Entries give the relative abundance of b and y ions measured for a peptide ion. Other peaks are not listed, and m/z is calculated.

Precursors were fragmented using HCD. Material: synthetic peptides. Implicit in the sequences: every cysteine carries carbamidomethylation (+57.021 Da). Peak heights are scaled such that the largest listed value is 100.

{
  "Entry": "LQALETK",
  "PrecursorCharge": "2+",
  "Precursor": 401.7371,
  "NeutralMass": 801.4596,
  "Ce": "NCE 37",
  "peak_mz": [147.113, 242.150, 245.647, 248.160, 313.187, 377.203, 490.287, 561.324, 689.383],
  "rel": [34, 21, 2, 100, 16, 19, 16, 27, 4],
  "assignment": ["y1", "b2", "y4^2", "y2", "b3", "y3", "y4", "y5", "y6"]
}

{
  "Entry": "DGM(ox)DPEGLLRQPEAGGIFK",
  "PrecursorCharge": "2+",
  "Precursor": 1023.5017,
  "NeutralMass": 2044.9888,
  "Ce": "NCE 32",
  "peak_mz": [147.113, 173.056, 294.181, 320.091, 407.265, 435.118, 464.287, 521.308, 532.171, 592.345, 608.346, 614.785, 661.213, 663.311, 693.399, 718.235, 721.388, 727.833, 757.920, 763.351, 791.862, 806.446, 818.441, 820.373, 831.319, 863.960, 944.403, 946.499, 965.988, 1100.504, 1102.600, 1215.684, 1228.563, 1328.769, 1385.790, 1454.658, 1514.833, 1525.695, 1611.885, 1639.738, 1752.822, 1899.891],
  "rel": [13, 1, 43, 5, 4, 5, 6, 11, 1, 12, 1, 1, 2, 1, 7, 2, 1, 1, 1, 1, 1, 100, 12, 5, 3, 3, 1, 2, 8, 4, 5, 4, 5, 1, 6, 2, 1, 2, 5, 2, 4, 1],
  "assignment": ["y1", "b2", "y2", "b3", "y3", "b4", "y4", "y5", "b5", "y6", "y11^2", "b11^2", "b6", "b12^2", "y13^2", "b7", "y7", "b13^2", "y14^2", "b14^2", "b15^2", "y15^2", "y8", "b16^2", "b8", "y16^2", "b9", "y9", "y18^2", "b10", "y10", "y11", "b11", "y12", "y13", "b13", "y14", "b14", "y15", "b16", "b17", "b18"]
}

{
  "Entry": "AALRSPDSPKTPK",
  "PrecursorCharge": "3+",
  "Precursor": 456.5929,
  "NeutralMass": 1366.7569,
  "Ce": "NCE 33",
  "peak_mz": [143.081, 147.113, 206.637, 237.158, 244.166, 250.153, 256.166, 285.684, 298.679, 329.200, 345.213, 356.193, 399.709, 412.267, 435.240, 448.235, 473.308, 478.756, 499.299, 512.283, 556.807, 562.807, 570.361, 611.333, 613.349, 648.867, 657.393, 711.378, 772.420, 798.410, 869.473, 956.505, 1023.558],
  "rel": [39, 32, 2, 1, 95, 3, 2, 54, 2, 57, 34, 8, 8, 13, 4, 2, 14, 3, 23, 5, 13, 40, 39, 13, 79, 62, 21, 100, 9, 43, 5, 4, 5],
  "assignment": ["b2", "y1", "b4^2", "y4^2", "y2", "b5^2", "b3", "y5^2", "b6^2", "y6^2", "y3", "b7^2", "b8^2", "b4", "y8^2", "b9^2", "y4", "y9^2", "b5", "b10^2", "y10^2", "b11^2", "y5", "b12^2", "y11^2", "y12^2", "y6", "b7", "y7", "b8", "y8", "y9", "b10"]
}

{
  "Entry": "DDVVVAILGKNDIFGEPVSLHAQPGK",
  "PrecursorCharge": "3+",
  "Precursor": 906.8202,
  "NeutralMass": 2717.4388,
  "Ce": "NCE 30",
  "peak_mz": [147.113, 204.134, 231.061, 301.187, 330.130, 419.233, 429.198, 500.283, 517.293, 528.266, 581.814, 599.304, 610.325, 620.333, 637.342, 683.859, 712.388, 750.426, 797.915, 825.472, 837.458, 918.984, 936.526, 947.495, 1004.037, 1010.588, 1033.579, 1060.579, 1096.097, 1110.089, 1145.631, 1162.621, 1195.166, 1209.637, 1219.643, 1239.658, 1244.700, 1352.742, 1366.711, 1479.795, 1594.822, 1685.875],
  "rel": [12, 7, 14, 64, 100, 9, 75, 20, 97, 42, 3, 52, 8, 13, 26, 13, 35, 9, 7, 16, 31, 10, 10, 47, 27, 4, 96, 24, 41, 4, 37, 4, 12, 10, 40, 38, 4, 19, 27, 4, 8, 5],
  "assignment": ["y1", "y2", "b2", "y3", "b3", "y8^2", "b4", "y5", "y10^2", "b5", "y11^2", "b6", "y12^2", "b12^2", "y6", "y13^2", "b7", "y7", "y15^2", "b8", "y8", "y17^2", "y9", "y18^2", "y19^2", "b10", "y10", "y20^2", "y21^2", "b21^2", "y22^2", "y11", "y23^2", "b23^2", "y12", "b12", "y24^2", "b13", "y13", "y14", "y15", "b16"]
}

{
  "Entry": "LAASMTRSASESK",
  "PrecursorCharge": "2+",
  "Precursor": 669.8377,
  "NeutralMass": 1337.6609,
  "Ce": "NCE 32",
  "peak_mz": [147.113, 185.128, 234.145, 256.166, 450.219, 542.259, 577.777, 608.289, 613.296, 865.437, 889.456, 976.488, 996.478, 1083.510, 1105.531, 1154.547, 1192.563, 1225.584],
  "rel": [39, 66, 100, 17, 16, 23, 60, 8, 43, 20, 13, 17, 13, 32, 81, 55, 22, 18],
  "assignment": ["y1", "b2", "y2", "b3", "y4", "y10^2", "y11^2", "y6", "y12^2", "y8", "b9", "b10", "y9", "y10", "b11", "y11", "b12", "y12"]
}

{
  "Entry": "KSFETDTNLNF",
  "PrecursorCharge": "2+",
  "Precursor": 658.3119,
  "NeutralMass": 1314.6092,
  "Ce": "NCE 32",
  "peak_mz": [166.086, 216.134, 280.129, 363.203, 393.213, 405.187, 462.209, 492.245, 518.751, 593.293, 708.320, 809.368, 923.411, 1036.495, 1150.537],
  "rel": [44, 4, 38, 7, 2, 2, 2, 18, 10, 12, 36, 22, 100, 35, 8],
  "assignment": ["y1", "b2", "y2", "b3", "y3", "b7^2", "b8^2", "b4", "b9^2", "b5", "b6", "b7", "b8", "b9", "b10"]
}

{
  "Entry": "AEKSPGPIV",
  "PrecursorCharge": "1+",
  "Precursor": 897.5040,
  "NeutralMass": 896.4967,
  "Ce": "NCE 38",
  "peak_mz": [231.170, 328.223, 329.182, 385.245, 416.214, 482.297, 569.329],
  "rel": [13, 87, 6, 37, 31, 100, 14],
  "assignment": ["y2", "y3", "b3", "y4", "b4", "y5", "y6"]
}

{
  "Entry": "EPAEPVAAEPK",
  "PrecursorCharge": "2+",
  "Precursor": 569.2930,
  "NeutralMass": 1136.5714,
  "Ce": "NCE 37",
  "peak_mz": [147.113, 227.103, 244.166, 298.140, 356.205, 373.208, 427.182, 444.245, 504.772, 515.282, 614.351, 623.304, 711.404, 765.378, 840.446, 911.483],
  "rel": [7, 7, 88, 17, 21, 8, 2, 16, 2, 42, 14, 1, 100, 1, 7, 12],
  "assignment": ["y1", "b2", "y2", "b3", "y7^2", "y3", "b4", "y4", "y10^2", "y5", "y6", "b6", "y7", "b8", "y8", "y9"]
}

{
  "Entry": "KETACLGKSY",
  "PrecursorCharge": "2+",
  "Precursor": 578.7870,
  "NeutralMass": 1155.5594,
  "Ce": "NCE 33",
  "peak_mz": [182.081, 258.145, 269.113, 359.193, 397.208, 430.230, 454.230, 488.250, 567.314],
  "rel": [100, 36, 77, 22, 30, 12, 40, 19, 11],
  "assignment": ["y1", "b2", "y2", "b3", "y3", "b4", "y4", "b9^2", "y5"]
}

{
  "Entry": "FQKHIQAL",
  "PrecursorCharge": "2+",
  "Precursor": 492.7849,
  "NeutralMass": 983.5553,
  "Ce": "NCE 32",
  "peak_mz": [132.102, 203.139, 271.148, 276.134, 327.690, 331.198, 355.221, 391.719, 404.229, 419.251, 427.238, 444.282, 541.288, 581.341, 654.372, 709.436, 782.431, 837.494, 853.468],
  "rel": [100, 92, 8, 78, 12, 23, 2, 57, 16, 17, 61, 7, 33, 37, 64, 90, 31, 18, 11],
  "assignment": ["y1", "y2", "b4^2", "b2", "b5^2", "y3", "y6^2", "b6^2", "b3", "y7^2", "b7^2", "y4", "b4", "y5", "b5", "y6", "b6", "y7", "b7"]
}

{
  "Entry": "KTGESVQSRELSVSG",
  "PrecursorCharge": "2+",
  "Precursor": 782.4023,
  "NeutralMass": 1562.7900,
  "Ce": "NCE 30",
  "peak_mz": [163.071, 230.150, 262.140, 287.171, 416.214, 503.246, 551.778, 602.314, 608.320, 651.836, 701.370, 718.355, 730.373, 744.886, 747.400, 834.432, 962.490, 1061.559, 1102.549, 1148.591, 1215.633, 1277.633, 1334.655, 1435.702],
  "rel": [19, 19, 7, 5, 15, 8, 11, 12, 37, 75, 100, 5, 11, 59, 10, 30, 36, 19, 4, 43, 6, 9, 49, 33],
  "assignment": ["y2", "b2", "y3", "b3", "b4", "b5", "b10^2", "b6", "b11^2", "b12^2", "b13^2", "y14^2", "b7", "b14^2", "y7", "y8", "y9", "y10", "b10", "y11", "b11", "y12", "y13", "y14"]
}

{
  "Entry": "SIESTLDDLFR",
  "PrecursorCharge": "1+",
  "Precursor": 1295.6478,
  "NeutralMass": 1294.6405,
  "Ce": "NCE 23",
  "peak_mz": [175.119, 322.187, 435.271, 550.298, 665.325, 861.384, 966.489, 974.468],
  "rel": [22, 4, 90, 100, 5, 5, 45, 6],
  "assignment": ["y1", "y2", "y3", "y4", "y5", "b8", "y8", "b9"]
}